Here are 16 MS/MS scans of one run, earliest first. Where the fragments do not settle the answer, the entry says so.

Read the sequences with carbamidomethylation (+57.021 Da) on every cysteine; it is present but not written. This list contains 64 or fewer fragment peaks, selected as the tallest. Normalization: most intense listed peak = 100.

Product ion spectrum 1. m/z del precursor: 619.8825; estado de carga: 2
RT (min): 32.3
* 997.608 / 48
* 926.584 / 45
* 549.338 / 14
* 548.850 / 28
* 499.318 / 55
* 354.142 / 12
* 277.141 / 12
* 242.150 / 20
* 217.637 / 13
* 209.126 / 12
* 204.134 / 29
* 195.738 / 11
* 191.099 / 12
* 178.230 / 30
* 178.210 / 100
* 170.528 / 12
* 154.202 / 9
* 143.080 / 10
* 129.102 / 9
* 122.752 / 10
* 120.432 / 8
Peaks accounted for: [(129.102, "y1-H2O"), (143.080, "b2"), (204.134, "y2"), (242.150, "b3"), (499.318, "y5"), (548.850, "y10++"), (926.584, "y8"), (997.608, "y9")]
Top hit: AAVAGK[+114.0429]KPVVGK (weak); AAVAGKK[+114.0429]PVVGK (very weak)
The site of the modification is ambiguous.
Taxon: Homo sapiens

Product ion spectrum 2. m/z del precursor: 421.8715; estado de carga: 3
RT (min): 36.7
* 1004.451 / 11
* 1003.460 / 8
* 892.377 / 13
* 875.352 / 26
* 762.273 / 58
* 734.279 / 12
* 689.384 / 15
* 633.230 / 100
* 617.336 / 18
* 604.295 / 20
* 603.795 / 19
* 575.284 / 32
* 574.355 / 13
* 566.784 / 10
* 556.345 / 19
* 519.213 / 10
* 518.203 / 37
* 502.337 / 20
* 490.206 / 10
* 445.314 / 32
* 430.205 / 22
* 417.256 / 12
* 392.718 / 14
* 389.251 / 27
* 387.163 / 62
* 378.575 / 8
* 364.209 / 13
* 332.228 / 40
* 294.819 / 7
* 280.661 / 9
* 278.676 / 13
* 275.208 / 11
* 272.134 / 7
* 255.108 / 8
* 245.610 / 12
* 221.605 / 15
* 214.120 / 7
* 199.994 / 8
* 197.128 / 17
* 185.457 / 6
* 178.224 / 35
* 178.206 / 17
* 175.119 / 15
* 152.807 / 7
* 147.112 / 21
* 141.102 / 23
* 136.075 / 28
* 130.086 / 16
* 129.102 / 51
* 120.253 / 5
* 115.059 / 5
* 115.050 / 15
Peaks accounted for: [(129.102, "y1-H2O"), (130.086, "y1-NH3"), (147.112, "y1"), (255.108, "b2-NH3"), (272.134, "b2"), (387.163, "b3"), (389.251, "y2"), (490.206, "a4"), (502.337, "y3"), (518.203, "b4"), (633.230, "b5"), (734.279, "a6"), (762.273, "b6"), (875.352, "b7")]
Top hit: DRDMDELK[+114.0429]K (very strong)
Chemical formula: C50H86N16O20S | Theoretical neutral mass: 1262.5925 Da | Taxon: Homo sapiens

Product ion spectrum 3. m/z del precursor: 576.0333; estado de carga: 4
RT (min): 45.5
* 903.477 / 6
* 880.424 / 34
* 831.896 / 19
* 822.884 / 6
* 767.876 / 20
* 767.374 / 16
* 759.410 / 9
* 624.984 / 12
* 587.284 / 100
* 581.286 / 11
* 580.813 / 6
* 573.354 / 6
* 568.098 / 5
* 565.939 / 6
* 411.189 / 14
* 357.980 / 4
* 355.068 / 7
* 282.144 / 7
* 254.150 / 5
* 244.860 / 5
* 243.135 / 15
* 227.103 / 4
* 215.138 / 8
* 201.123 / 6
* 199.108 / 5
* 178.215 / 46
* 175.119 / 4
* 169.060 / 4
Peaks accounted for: [(169.060, "b2-H2O"), (199.108, "PE-CO internal"), (215.138, "LE-CO internal"), (227.103, "PE internal"), (243.135, "LE internal"), (282.144, "b3-H2O"), (411.189, "b4-H2O"), (580.813, "y8++"), (587.284, "y13+++"), (624.984, "y14+++"), (767.374, "y11++"), (767.876, "y11++ M+1"), (822.884, "y12-H2O++"), (831.896, "y12++"), (880.424, "y13++")]
Top hit: EGLELPEDEEEKKK[+114.0429]QEEK (very weak); EGLELPEDEEEKK[+114.0429]KQEEK (very weak); EGLELPEDEEEK[+114.0429]KKQEEK (very weak)
The site of the modification is ambiguous.

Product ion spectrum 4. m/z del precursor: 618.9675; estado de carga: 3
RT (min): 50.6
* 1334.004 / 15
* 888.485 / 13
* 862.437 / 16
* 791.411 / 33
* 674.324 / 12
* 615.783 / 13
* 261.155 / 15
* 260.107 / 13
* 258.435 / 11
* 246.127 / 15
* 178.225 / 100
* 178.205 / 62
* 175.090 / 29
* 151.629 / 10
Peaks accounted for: [(175.090, "a2"), (260.107, "b3"), (261.155, "y2"), (791.411, "y7"), (862.437, "y16++")]
Top hit: MAGAMSTTAK[+114.0429]TMQAVNK (strong)
Chemical formula: C74H131N23O26S3 | Theoretical neutral mass: 1853.8798 Da | Taxon: Homo sapiens

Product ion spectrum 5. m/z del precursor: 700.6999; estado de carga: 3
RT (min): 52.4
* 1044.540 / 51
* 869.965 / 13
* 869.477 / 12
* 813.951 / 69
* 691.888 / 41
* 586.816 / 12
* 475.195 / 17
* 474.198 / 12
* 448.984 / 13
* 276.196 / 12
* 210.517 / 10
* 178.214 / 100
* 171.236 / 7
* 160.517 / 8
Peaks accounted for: [(474.198, "b5"), (586.816, "y9++"), (691.888, "y11++"), (813.951, "y13++"), (869.477, "y14-NH3++"), (1044.540, "y8")]
Top hit: SGSNQPFPIKPLSESK[+114.0429]NR (weak)

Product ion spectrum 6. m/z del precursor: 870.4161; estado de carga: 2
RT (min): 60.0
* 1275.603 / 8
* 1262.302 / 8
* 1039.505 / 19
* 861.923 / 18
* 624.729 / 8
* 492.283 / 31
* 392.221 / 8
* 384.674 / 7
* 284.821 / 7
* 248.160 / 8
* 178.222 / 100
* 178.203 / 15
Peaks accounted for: [(248.160, "y2"), (492.283, "y4"), (1039.505, "y9")]
Top hit: QTK[+114.0429]NDPFTSDPFTK (weak)

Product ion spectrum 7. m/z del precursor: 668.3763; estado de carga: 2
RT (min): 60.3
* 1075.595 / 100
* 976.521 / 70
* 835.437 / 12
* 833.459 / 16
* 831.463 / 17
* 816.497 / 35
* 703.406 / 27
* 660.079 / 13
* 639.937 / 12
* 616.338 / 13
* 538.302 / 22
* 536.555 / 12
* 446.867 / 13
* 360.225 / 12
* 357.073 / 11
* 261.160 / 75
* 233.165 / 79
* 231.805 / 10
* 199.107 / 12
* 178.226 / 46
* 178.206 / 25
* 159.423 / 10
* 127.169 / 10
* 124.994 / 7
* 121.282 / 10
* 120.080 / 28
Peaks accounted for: [(120.080, "imm. F"), (233.165, "a2"), (261.160, "b2"), (360.225, "b3"), (538.302, "y8++"), (703.406, "y5"), (816.497, "y6"), (976.521, "y7"), (1075.595, "y8")]
Top hit: FIVCLNK[+114.0429]VTK (strong)
Chemical formula: C60H102N16O16S | Theoretical neutral mass: 1334.7380 Da | Taxon: Homo sapiens

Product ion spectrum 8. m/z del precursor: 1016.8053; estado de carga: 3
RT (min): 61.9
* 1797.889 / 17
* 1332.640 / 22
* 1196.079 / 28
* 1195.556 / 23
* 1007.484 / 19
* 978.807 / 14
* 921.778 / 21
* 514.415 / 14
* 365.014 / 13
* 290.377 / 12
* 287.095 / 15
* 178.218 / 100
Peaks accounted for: [(287.095, "b3"), (1007.484, "y8"), (1195.556, "y19++")]
Top hit: NGDVCISILHEPGEDK[+114.0429]YGYEKPEER (weak)

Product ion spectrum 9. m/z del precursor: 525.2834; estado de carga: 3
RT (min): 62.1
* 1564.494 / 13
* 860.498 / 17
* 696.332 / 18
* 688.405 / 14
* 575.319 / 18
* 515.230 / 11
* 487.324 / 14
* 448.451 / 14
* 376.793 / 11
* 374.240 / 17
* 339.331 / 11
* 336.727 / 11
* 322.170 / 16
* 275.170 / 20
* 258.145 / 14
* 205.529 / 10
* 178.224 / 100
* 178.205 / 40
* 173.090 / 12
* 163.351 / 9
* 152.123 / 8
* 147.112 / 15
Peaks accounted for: [(147.112, "y1"), (173.090, "a2"), (258.145, "y2-NH3"), (275.170, "y2"), (374.240, "y3"), (487.324, "y4"), (696.332, "b7-H2O"), (860.498, "y6")]
Top hit: EAATNNLMK[+114.0429]LVQK (strong)
Chemical formula: C66H116N20O22S | Theoretical neutral mass: 1572.8294 Da | Taxon: Homo sapiens

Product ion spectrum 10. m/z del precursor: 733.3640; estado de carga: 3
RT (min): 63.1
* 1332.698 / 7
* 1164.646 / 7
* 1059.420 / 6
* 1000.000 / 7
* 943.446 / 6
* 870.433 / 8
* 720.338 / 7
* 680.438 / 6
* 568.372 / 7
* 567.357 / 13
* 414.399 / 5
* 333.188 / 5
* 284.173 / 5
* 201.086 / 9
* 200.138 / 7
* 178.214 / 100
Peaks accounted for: [(201.086, "b2"), (284.173, "y2"), (567.357, "y5"), (680.438, "y6"), (720.338, "y13-NH3++")]
Top hit: EALEGK[+114.0429]EGSMENEIAVLHK (weak)

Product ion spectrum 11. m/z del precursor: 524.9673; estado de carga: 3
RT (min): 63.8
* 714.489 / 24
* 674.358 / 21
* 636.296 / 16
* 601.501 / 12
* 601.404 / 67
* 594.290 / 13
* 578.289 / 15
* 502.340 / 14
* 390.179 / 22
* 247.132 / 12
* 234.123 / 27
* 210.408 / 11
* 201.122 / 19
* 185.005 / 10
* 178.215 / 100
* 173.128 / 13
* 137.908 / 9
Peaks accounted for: [(234.123, "a2"), (390.179, "b3"), (502.340, "y3"), (601.404, "y4"), (714.489, "y5")]
Top hit: NFQINNQIVK[+114.0429]LK (moderate); NFQINNQIVKLK[+114.0429] (very weak)
The site of the modification is ambiguous.
Taxon: Homo sapiens

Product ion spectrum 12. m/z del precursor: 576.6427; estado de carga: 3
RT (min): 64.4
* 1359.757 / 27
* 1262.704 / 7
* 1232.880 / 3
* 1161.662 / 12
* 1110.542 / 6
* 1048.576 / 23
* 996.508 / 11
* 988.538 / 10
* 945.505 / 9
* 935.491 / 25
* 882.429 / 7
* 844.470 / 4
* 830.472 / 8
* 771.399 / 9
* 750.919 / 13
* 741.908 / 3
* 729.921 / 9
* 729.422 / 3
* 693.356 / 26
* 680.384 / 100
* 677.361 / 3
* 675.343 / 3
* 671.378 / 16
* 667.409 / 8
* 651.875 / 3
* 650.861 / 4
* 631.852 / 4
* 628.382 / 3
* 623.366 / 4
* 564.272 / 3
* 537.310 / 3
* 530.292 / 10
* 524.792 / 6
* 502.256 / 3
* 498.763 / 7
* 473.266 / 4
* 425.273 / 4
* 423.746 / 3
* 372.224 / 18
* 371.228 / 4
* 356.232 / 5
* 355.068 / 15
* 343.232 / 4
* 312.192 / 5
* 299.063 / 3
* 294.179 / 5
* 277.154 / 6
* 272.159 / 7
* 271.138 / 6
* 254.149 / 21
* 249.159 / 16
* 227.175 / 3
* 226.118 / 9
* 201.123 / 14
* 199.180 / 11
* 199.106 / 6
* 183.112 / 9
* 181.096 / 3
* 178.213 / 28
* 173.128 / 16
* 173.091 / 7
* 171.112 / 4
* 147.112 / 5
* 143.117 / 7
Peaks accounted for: [(147.112, "y1"), (249.159, "a2"), (277.154, "b2"), (498.763, "y8++"), (537.310, "y4"), (771.399, "y6"), (882.429, "y7-NH3"), (996.508, "y8"), (1110.542, "y9")]
Top hit: YIVK[+114.0429]NPQAYLNYK (strong)
Chemical formula: C81H122N20O22 | Theoretical neutral mass: 1726.9043 Da | Taxon: Homo sapiens

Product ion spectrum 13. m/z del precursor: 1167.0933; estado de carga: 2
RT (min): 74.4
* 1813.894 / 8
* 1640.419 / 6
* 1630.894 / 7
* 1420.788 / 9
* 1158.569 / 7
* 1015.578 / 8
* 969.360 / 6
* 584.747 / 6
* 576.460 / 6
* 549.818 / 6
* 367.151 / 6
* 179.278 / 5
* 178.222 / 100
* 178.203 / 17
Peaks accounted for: [(1015.578, "y10"), (1158.569, "precursor-NH3++"), (1420.788, "y12"), (1630.894, "y14")]
Top hit: WDTGENPIYK[+114.0429]SAVTTVVNPK (weak)

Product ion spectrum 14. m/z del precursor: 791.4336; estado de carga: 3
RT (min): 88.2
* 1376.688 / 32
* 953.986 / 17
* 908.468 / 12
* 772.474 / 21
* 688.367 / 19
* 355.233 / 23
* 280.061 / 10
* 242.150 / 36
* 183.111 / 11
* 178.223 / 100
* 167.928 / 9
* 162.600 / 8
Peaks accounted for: [(242.150, "b3"), (355.233, "b4"), (772.474, "y6"), (1376.688, "y11")]
Top hit: GAIILSSLLQSCDLEVANK[+114.0429]VK (weak)

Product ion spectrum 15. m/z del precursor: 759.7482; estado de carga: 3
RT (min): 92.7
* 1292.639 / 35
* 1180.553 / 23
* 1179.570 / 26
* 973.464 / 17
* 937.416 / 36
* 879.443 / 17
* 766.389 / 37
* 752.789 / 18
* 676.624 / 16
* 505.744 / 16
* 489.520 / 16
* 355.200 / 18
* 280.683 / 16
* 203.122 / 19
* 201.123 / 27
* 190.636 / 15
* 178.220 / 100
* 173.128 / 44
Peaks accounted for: [(173.128, "a2"), (201.123, "b2"), (355.200, "b4-H2O"), (937.416, "y9"), (1179.570, "y10"), (1292.639, "y11")]
Top hit: SIATLAITTLLK[+114.0429]TGSESSVDR (weak)

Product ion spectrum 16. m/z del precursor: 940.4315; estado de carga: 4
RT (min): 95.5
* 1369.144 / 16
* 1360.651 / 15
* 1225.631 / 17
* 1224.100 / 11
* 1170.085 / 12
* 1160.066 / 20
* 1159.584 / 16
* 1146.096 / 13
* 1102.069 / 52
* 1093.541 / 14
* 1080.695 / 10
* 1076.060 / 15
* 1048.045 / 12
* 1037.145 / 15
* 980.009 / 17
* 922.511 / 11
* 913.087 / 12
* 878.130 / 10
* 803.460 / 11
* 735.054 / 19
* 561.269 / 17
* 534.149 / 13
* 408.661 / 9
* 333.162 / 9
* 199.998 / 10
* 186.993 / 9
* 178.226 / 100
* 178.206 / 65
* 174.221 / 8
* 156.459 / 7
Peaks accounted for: [(534.149, "CEED internal"), (561.269, "b5"), (735.054, "y17+++"), (980.009, "y15++"), (1102.069, "y17++"), (1159.584, "y18++"), (1224.100, "y19++")]
Top hit: ADFNLADFECEEDPFDNLELK[+114.0429]TIDEKEELR (very weak); ADFNLADFECEEDPFDNLELKTIDEK[+114.0429]EELR (very weak)
The site of the modification is ambiguous.

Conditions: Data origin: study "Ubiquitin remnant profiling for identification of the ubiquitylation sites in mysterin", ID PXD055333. Biological source: Homo sapiens. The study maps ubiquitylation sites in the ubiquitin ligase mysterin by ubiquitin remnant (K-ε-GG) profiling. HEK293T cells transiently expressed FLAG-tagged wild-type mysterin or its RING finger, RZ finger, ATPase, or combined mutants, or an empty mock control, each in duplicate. The protein sample was treated with trypsin for digestion. Setup: Orbitrap Fusion Lumos, HCD.